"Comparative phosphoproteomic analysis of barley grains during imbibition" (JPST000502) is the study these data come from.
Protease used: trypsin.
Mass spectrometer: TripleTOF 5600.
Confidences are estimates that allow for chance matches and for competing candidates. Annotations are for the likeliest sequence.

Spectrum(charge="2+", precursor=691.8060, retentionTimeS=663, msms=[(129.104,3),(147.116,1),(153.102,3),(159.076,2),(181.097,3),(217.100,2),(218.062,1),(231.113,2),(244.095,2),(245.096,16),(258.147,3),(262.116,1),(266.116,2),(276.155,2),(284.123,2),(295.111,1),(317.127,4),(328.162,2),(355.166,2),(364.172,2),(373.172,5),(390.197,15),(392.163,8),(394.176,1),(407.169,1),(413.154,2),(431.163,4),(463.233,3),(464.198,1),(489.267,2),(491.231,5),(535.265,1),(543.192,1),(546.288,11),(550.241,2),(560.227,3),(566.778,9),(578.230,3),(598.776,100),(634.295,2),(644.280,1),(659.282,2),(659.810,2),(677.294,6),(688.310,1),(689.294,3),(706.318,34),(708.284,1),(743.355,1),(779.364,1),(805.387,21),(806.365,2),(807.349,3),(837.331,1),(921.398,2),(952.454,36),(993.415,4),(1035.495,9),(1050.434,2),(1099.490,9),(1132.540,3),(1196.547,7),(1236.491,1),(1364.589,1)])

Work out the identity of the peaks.
598.776 [y10^2]; 952.454 [y8]; 706.318 [y6]; 805.387 [y7]; 245.096 [PM[+15.9949] internal]; 390.197 [y3]; 546.288 [y5]; 566.778 [y10-CH4SO^2]; 1099.490 [y9]; 1035.495 [y9-CH4SO]; 392.163 [PM[+15.9949]F internal]; 1196.547 [y10]; 677.294 [b6]; 373.172 [y3-NH3]; 491.231 [PM[+15.9949]FV internal]; 993.415 [b9]; 317.127 [VC[+57.0215]G internal]; 431.163 [b4]; 258.147 [y2-H2O]; 689.294 [y6-NH3]; 1132.540 [y10-CH4SO]; 578.230 [b5]; 129.104 [y1-H2O]; 413.154 [b4-H2O]; 489.267 [y4]; 276.155 [y2]; 659.282 [b6-H2O]; 159.076 [a2]; 634.295 [y11^2]; 217.100 [PM[+15.9949]-CO internal]; 659.810 [precursor-CH4SO^2]; 550.241 [y9^2]; 284.123 [b3]; 266.116 [b3-H2O]; 708.284 [PM[+15.9949]FVC[+57.0215]G internal]; 1236.491 [b11]; 688.310 [y6-H2O]; 837.331 [b7]; 295.111 [M[+15.9949]F internal]; 464.198 [FVC[+57.0215]G internal]

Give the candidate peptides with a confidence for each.
DAPM[+15.9949]FVC[+57.0215]GVNEK
Estimated confidence: secure

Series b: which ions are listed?
b3, b4, b5, b6, b7, b9 and b11.